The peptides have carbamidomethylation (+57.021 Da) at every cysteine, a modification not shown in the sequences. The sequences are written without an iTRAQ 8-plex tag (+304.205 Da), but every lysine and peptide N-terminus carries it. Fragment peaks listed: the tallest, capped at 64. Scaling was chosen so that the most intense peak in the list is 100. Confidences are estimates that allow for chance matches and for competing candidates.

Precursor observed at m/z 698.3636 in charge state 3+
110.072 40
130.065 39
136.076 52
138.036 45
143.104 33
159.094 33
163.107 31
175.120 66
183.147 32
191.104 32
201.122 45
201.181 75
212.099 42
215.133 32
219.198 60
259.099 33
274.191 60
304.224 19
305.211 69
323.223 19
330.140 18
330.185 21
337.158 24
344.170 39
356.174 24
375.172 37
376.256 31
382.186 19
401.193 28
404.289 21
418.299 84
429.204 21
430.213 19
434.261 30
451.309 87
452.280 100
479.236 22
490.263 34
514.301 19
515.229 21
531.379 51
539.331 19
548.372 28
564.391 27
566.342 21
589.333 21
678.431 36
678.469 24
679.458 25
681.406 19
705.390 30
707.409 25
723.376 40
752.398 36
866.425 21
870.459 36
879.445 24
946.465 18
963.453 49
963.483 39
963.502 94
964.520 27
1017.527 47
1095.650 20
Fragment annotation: immonium Y = 136.076, y1 = 175.120, y2 = 274.191, tag ion = 305.211, b1 = 452.280, y4 = 490.263, y5 = 589.333, b4-H2O = 705.390, y6 = 752.398, y7 = 866.425, b5 = 870.459, y8-NH3 = 946.465, y8 = 963.483, b6 = 1017.527
Top hit: FPSSFFIPNYVSEVR (0.99)
Formula: C93[13C]7H145N22[15N]O26; Monoisotopic mass: 2092.0936 Da; Matched intensity: 27%; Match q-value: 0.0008; Source protein: Mannosyltransferase (Ahy_A03g014772, A0A445DYV0); Protein positions: 441-455; Organism: Arachis hypogaea; Observed mass: 2092.069 Da; Order not shown by the fragments: P2-F5, S12-E13

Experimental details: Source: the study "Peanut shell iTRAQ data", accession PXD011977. The sample is from Arachis hypogaea. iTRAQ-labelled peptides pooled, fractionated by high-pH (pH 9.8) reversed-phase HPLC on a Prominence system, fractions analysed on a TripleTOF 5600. Recorded for this sample: run type: fraction series; material: shell; extract: high-pH reversed-phase peptide fraction; itraq channels: mixed treatment conditions. Protease: trypsin. Mass spectrometer: TripleTOF 5600.